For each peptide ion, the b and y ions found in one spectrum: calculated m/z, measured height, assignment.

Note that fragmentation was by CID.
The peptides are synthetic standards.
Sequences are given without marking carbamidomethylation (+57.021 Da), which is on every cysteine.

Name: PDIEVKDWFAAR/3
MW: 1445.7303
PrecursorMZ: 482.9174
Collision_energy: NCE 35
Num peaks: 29
159.100 1 y3++
175.119 4 y1
213.087 25 b2
232.634 1 y4++
246.156 3 y2
317.193 27 y3
325.674 2 y5++
326.171 9 b3
341.692 3 b6++
383.188 4 y6++
399.206 21 b7++
447.235 11 y7++
455.214 35 b4
464.262 44 y4
492.245 5 b8++
496.769 33 y8++
554.282 14 b5
561.291 32 y9++
565.779 2 b9++
601.298 2 b10++
617.833 65 y10++
636.817 9 b11++
650.341 26 y5
675.346 100 y11++
682.377 4 b6
765.368 26 y6
797.404 3 b7
893.463 4 y7
992.531 1 y8

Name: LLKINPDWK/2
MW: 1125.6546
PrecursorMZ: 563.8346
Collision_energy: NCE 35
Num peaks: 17
227.175 9 b2
333.192 89 y2
355.270 1 b3
397.742 12 b7++
448.219 4 y3
450.751 68 y7++
468.354 2 b4
490.782 1 b8++
507.293 28 y8++
545.272 100 y4
582.397 65 b5
659.315 19 y5
679.450 2 b6
794.477 55 b7
900.494 51 y7
980.556 5 b8
1013.578 1 y8

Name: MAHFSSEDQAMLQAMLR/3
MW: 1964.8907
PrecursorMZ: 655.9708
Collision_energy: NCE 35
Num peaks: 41
244.110 2 b4++
245.644 1 y4++
287.626 1 b5++
288.203 15 y2
309.673 2 y5++
340.144 1 b3
366.215 7 y6++
395.663 2 b7++
419.243 25 y3
431.736 8 y7++
453.177 3 b8++
467.254 4 y8++
487.212 2 b4
490.281 38 y4
517.206 16 b9++
531.283 4 y9++
552.724 48 b10++
574.244 5 b5
588.797 4 y10++
618.339 100 y5
661.276 2 b6
674.787 31 b12++
696.834 3 y12++
731.423 48 y6
738.816 37 b13++
740.350 3 y13++
774.334 28 b14++
790.319 3 b7
813.884 2 y14++
839.855 42 b15++
862.464 30 y7
882.414 2 y15++
896.397 42 b16++
905.346 3 b8
917.932 7 y16++
933.501 10 y8
1033.404 5 b9
1061.559 1 y9
1104.442 12 b10
1235.482 5 b11
1348.566 2 b12

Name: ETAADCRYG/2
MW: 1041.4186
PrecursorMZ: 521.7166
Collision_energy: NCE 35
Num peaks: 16
231.098 47 b2
239.103 3 y2
302.135 20 b3
373.172 12 b4
395.204 6 y3
402.669 2 b7++
406.671 11 y7++
484.201 23 b8++
488.199 13 b5
555.234 24 y4
648.229 2 b6
670.261 37 y5
741.298 33 y6
804.331 6 b7
812.336 100 y7
913.383 2 y8

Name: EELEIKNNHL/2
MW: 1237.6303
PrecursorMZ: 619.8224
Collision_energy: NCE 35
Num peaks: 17
259.092 16 b2
269.161 11 y2
369.716 11 y6++
372.177 9 b3
383.204 4 y3
434.238 9 y7++
490.780 91 y8++
497.247 29 y4
501.219 20 b4
554.275 100 b9++
555.301 22 y9++
625.342 22 y5
738.426 62 y6
856.441 2 b7
867.468 27 y7
970.484 7 b8
980.552 15 y8

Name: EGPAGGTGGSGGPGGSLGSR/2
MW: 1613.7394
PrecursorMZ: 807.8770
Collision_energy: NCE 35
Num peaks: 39
262.151 3 y2
284.124 2 b3
319.172 27 y3
355.161 3 b4
412.183 4 b5
432.257 18 y4
469.204 2 b6
519.289 18 y5
523.255 2 y13++
570.252 5 b7
573.779 9 y14++
576.310 21 y6
602.289 10 y15++
627.273 3 b8
630.800 33 y16++
633.331 6 y7
666.319 21 y17++
684.295 2 b9
714.845 100 y18++
730.384 82 y8
743.356 16 y19++
771.327 19 b10
787.406 51 y9
828.348 3 b11
844.427 81 y10
885.370 9 b12
931.459 37 y11
988.481 51 y12
1039.444 4 b14
1045.502 86 y13
1096.465 2 b15
1146.550 42 y14
1183.497 3 b16
1203.571 41 y15
1260.593 59 y16
1296.582 7 b17
1331.630 7 y17
1353.603 3 b18
1440.635 5 b19

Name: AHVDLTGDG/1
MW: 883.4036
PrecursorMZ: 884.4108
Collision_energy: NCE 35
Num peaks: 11
308.172 18 b3
349.135 2 y4
423.199 24 b4
462.219 5 y5
536.283 55 b5
577.246 5 y6
637.330 72 b6
676.315 31 y7
694.352 29 b7
809.379 100 b8
813.374 2 y8

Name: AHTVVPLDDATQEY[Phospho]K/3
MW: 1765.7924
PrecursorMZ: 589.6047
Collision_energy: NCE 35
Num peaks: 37
209.103 4 b2
254.648 2 b5++
260.096 21 y3++
303.174 8 b6++
310.151 6 b3
324.125 5 y4++
359.716 7 b7++
374.649 76 y5++
390.142 16 y2
409.219 8 b4
410.168 8 y6++
417.229 7 b8++
467.681 21 y7++
508.288 40 b5
510.261 100 b10++
519.185 24 y3
525.195 89 y8++
560.785 69 b11++
605.341 5 b6
624.815 16 b12++
630.263 25 y10++
647.244 12 y4
679.797 6 y11++
689.336 17 b13++
718.425 11 b7
729.332 11 y12++
748.291 34 y5
779.855 6 y13++
810.851 12 b14++
819.328 13 y6
833.452 8 b8
848.385 4 y14++
934.355 10 y7
948.479 7 b9
1019.516 14 b10
1049.382 9 y8
1120.563 1 b11

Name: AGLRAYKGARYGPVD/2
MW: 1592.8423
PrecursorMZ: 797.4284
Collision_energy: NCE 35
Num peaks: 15
398.251 15 b4
522.807 20 b10++
604.338 10 b11++
632.849 15 b12++
681.375 10 b13++
730.910 100 b14++
733.399 10 y13++
760.446 15 b7
761.910 10 y14++
777.389 5 y7
834.410 25 y8
888.505 5 b9
962.505 10 y9
1125.569 15 y10
1196.606 20 y11

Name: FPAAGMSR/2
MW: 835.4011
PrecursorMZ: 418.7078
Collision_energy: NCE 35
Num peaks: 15
175.119 10 y1
245.128 19 b2
261.129 3 y5++
262.151 3 y2
296.647 4 y6++
316.166 10 b3
345.174 100 y7++
387.203 13 b4
393.191 4 y3
444.224 5 b5
450.213 25 y4
521.250 22 y5
575.265 6 b6
592.287 61 y6
689.340 10 y7